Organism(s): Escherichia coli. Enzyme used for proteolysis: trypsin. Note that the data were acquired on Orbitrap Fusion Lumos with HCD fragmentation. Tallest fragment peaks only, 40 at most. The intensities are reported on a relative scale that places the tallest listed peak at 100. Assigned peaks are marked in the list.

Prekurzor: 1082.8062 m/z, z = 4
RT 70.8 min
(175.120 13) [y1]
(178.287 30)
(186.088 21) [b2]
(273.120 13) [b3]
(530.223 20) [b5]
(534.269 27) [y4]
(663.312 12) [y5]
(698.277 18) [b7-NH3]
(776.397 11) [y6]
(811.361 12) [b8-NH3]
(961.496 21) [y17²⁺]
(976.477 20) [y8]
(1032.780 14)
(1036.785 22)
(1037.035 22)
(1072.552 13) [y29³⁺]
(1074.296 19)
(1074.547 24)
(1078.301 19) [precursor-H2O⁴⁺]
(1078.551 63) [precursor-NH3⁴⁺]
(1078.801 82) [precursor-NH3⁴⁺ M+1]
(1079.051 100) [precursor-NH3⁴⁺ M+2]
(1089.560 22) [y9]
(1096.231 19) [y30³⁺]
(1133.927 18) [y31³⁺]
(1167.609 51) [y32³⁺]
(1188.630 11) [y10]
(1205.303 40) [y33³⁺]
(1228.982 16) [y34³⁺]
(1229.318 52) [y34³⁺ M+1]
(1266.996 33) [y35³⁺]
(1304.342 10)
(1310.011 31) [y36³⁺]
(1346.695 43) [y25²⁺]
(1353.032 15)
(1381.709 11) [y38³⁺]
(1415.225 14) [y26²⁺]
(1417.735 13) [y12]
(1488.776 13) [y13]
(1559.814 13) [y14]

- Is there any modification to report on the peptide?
  Yep: carbamidomethylation on C12.

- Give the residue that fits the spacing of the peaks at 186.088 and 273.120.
  The gap is 87.032, which matches serine (S), residue mass 87.032.

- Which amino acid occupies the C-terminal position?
  Arginine, i.e. R.

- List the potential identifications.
  ANSQENALTLAC[+57.0215]LLHPTPALSGFPHQAATQVIAELEPFDR (confidence 99%)

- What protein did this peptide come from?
  Isochorismate synthase EntC (entC, P0AEJ3), residues 285 to 324.

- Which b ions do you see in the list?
  b2, b3 and b5.